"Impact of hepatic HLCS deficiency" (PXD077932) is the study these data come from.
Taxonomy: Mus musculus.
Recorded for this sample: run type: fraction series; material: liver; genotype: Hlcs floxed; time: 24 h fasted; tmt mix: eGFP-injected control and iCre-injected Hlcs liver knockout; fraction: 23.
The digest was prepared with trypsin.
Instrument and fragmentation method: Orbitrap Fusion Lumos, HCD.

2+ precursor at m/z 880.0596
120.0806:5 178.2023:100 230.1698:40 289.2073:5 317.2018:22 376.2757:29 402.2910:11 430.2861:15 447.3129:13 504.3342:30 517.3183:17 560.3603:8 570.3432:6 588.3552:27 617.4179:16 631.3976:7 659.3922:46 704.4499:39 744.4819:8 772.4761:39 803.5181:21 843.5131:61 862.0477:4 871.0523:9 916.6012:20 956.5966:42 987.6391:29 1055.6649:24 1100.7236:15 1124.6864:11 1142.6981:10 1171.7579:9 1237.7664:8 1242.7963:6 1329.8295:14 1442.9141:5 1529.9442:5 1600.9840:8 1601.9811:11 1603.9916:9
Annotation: intact tag at 230.17 | a1 at 289.21 | b1 at 317.20 | y1 at 376.28 | a2 at 402.29 | b2 at 430.29 | y2 at 447.31 | y3 at 504.33 | b3 at 517.32 | a4 at 560.36 | b4-18 at 570.34 | b4 at 588.36 | y4 at 617.42 | a5 at 631.40 | b5 at 659.39 | y5 at 704.45 | a6 at 744.48 | b6 at 772.48 | y6 at 803.52 | b7 at 843.51 | p-18(2+) at 871.05 | y7 at 916.60 | b8 at 956.60 | y8 at 987.64 | b9 at 1055.66 | y9 at 1100.72 | b10-18 at 1124.69 | b10 at 1142.70 | y10 at 1171.76 | b11-18 at 1237.77 | y11 at 1242.80 | y12 at 1329.83 | y13 at 1442.91
Call: (tmt)-SISAALALVSLGAK(tmt)
Est. probability: 80%
Alternatives: (tmt)-SISAALAIVSLGAK(tmt), probability 15%
I/L variants: identical fragment masses.